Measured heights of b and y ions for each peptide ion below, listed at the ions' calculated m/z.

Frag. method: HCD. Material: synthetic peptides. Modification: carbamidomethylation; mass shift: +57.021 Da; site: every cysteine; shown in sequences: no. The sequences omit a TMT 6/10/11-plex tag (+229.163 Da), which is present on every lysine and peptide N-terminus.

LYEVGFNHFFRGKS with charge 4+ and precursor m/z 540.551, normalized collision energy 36
106.050:2 y1 / 338.719:2 y4++ / 343.254:22 b1 /
369.880:18 y7+++ / 407.895:5 y8+++ / 412.253:8 y5++ /
456.917:4 y9+++ / 475.924:18 y10+++ / 485.787:42 y6++ /
506.318:47 b2 / 508.947:9 y11+++ / 520.329:7 y3 /
554.317:51 y7++ / 595.314:2 b8++ / 611.338:53 y8++ /
635.360:100 b3 / 684.872:27 y9++ / 685.384:21 b13+++ /
713.383:83 y10++ / 734.429:11 b4 / 762.917:12 y11++ /
791.450:37 b5 / 827.439:3 y12++ / 938.518:4 b6 /
1052.561:6 b7

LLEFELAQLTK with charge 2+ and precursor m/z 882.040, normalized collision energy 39
343.254:100 b1 / 376.276:58 y1 / 456.338:62 b2 /
477.323:60 y2 / 585.381:86 b3 / 590.407:44 y3 /
718.466:31 y4 / 732.449:34 b4 / 789.503:44 y5 /
861.492:85 b5 / 902.587:26 y6 / 974.576:42 b6 /
1031.630:17 y7 / 1045.613:36 b7 / 1173.672:26 b8 /
1178.698:21 y8 / 1286.756:13 b9 / 1307.741:16 y9 /
1387.803:4 b10 / 1420.825:16 y10

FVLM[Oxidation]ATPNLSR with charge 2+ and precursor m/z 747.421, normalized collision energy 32
175.119:89 y1 / 262.151:9 y2 / 375.235:5 y3 /
377.239:99 b1 / 476.307:100 b2 / 489.278:2 y4 /
586.331:53 y5 / 589.391:60 b3 / 687.378:23 y6 /
736.427:15 b4 / 758.416:39 y7 / 807.464:17 b5 /
905.451:16 y8 / 908.511:37 b6 / 1018.535:22 y9 /
1117.603:24 y10 / 1119.607:5 b8 / 1232.691:4 b9 /
1319.723:10 b10

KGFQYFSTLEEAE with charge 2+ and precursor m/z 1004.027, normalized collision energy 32
148.060:14 y1 / 219.098:13 y2 / 348.140:4 y3 /
477.183:3 y4 / 587.428:13 b1 / 590.267:2 y5 /
615.358:44 b6++ / 644.450:3 b2 / 658.874:55 b7++ /
709.398:89 b8++ / 765.940:44 b9++ / 791.518:8 b3 /
830.461:100 b10++ / 894.982:65 b11++ / 919.577:14 b4 /
930.501:17 b12++ / 1082.640:12 b5 / 1229.708:10 b6 /
1316.740:7 b7 / 1417.788:5 b8 / 1530.872:2 b9 /
1659.915:1 b10

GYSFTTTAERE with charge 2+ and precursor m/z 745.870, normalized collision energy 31
148.060:11 y1 / 287.192:36 b1 / 304.162:80 y2 /
433.204:7 y3 / 450.255:39 b2 / 504.241:10 y4 /
537.287:29 b3 / 605.289:12 y5 / 672.343:100 b10++ /
684.355:30 b4 / 706.337:17 y6 / 785.403:30 b5 /
807.384:14 y7 / 886.451:25 b6 / 954.453:11 y8 /
987.498:21 b7 / 1041.485:22 y9 / 1058.536:15 b8 /
1187.578:21 b9 / 1204.548:11 y10

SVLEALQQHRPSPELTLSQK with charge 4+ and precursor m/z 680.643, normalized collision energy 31
376.276:44 y1 / 504.334:33 y2 / 591.366:100 y3 /
601.330:44 b14+++ / 639.025:44 b15+++ / 672.707:44 b16+++ /
696.401:11 b10++ / 704.450:22 y4 / 729.434:22 b5 /
805.498:11 y5 / 901.492:33 b14++ / 958.034:22 b15++ /
1008.557:22 b16++

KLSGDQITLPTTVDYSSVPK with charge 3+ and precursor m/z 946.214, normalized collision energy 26
376.276:6 y1 / 473.328:99 y2 / 480.300:20 b5++ /
544.329:11 b6++ / 572.397:10 y3 / 600.871:24 b7++ /
651.395:66 b8++ / 659.429:15 y4 / 707.937:100 b9++ /
711.888:24 y11++ / 746.461:21 y5 / 756.464:3 b10++ /
768.430:4 y12++ / 806.987:8 b11++ / 857.511:8 b12++ /
907.045:6 b13++ / 909.524:14 y6 / 959.593:4 b5 /
964.559:20 b14++ / 1024.551:18 y7 / 1025.549:6 y17++ /
1046.091:8 b15++ / 1087.651:1 b6 / 1089.607:6 b16++ /
1123.620:7 y8 / 1133.123:4 b17++ / 1182.657:7 b18++ /
1200.735:4 b7 / 1224.667:4 y9 / 1301.783:6 b8 /
1325.715:3 y10 / 1414.867:18 b9 / 1422.768:28 y11 /
1535.852:1 y12

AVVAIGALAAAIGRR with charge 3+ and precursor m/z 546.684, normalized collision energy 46
175.119:47 y1 / 251.166:4 y4++ / 286.685:3 y5++ /
301.207:31 b1 / 322.204:6 y6++ / 331.220:2 y2 /
357.722:6 y7++ / 388.242:5 y3 / 400.276:42 b2 /
414.264:4 y8++ / 449.783:2 y9++ / 478.293:3 y10++ /
499.344:56 b3 / 501.326:5 y4 / 534.835:2 y11++ /
570.381:100 b4 / 572.363:7 y5 / 619.888:3 y13++ /
643.400:9 y6 / 683.465:14 b5 / 714.437:8 y7 /
732.467:1 b14++ / 740.487:43 b6 / 811.524:24 b7 /
827.521:2 y8 / 898.558:1 y9 / 955.580:4 y10 /
1068.664:2 y11 / 1139.701:1 y12

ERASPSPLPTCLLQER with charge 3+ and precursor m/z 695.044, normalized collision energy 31
175.119:31 y1 / 304.162:3 y2 / 337.195:6 b4++ /
429.238:19 b6++ / 432.220:6 y3 / 477.764:22 b7++ /
508.763:34 y8++ / 534.306:81 b8++ / 545.304:9 y4 /
586.351:3 b3 / 633.356:6 b10++ / 713.372:16 b11++ /
769.914:9 b12++ / 770.436:9 b5 / 818.419:12 y6 /
826.456:9 b13++ / 857.468:19 b6 / 890.485:6 b14++ /
919.467:19 y7 / 954.521:6 b7 / 955.006:16 b15++ /
1016.519:100 y8 / 1067.605:25 b8 / 1129.603:6 y9 /
1226.656:9 y10

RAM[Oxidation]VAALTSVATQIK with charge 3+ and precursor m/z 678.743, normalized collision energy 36
309.213:2 y3++ / 376.276:100 y1 / 387.728:8 b5++ /
423.247:16 b6++ / 479.789:23 b7++ / 489.360:57 y2 /
530.313:26 b8++ / 573.829:38 b9++ / 617.418:28 y3 /
623.363:11 b10++ / 658.882:22 b11++ / 709.405:4 b12++ /
718.466:48 y4 / 789.503:40 y5 / 829.977:10 b14++ /
845.486:7 b6 / 888.572:8 y6 / 958.571:7 b7 /
975.604:6 y7 / 1059.618:3 b8 / 1076.651:3 y8 /
1146.650:6 b9 / 1245.719:2 b10

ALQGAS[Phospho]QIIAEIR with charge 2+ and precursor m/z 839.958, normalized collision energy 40
175.119:78 y1 / 288.203:99 y2 / 301.207:100 b1 /
414.291:67 b2 / 417.246:9 y3 / 488.283:18 y4 /
542.350:45 b3 / 599.371:27 b4 / 601.367:16 y5 /
670.409:24 b5 / 842.509:15 y7

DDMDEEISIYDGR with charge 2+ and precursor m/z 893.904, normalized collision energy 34
175.119:10 y1 / 232.140:100 y2 / 345.197:16 b1 /
347.167:4 y3 / 460.224:30 b2 / 510.231:5 y4 /
591.265:7 b3 / 623.315:3 y5 / 706.292:26 b4 /
710.347:5 y6 / 823.431:9 y7 / 835.334:12 b5 /
952.473:4 y8 / 964.377:22 b6 / 1077.461:5 b7 /
1081.516:13 y9 / 1164.493:8 b8 / 1196.543:2 y10 /
1277.577:3 b9 / 1327.583:6 y11 / 1555.667:6 b11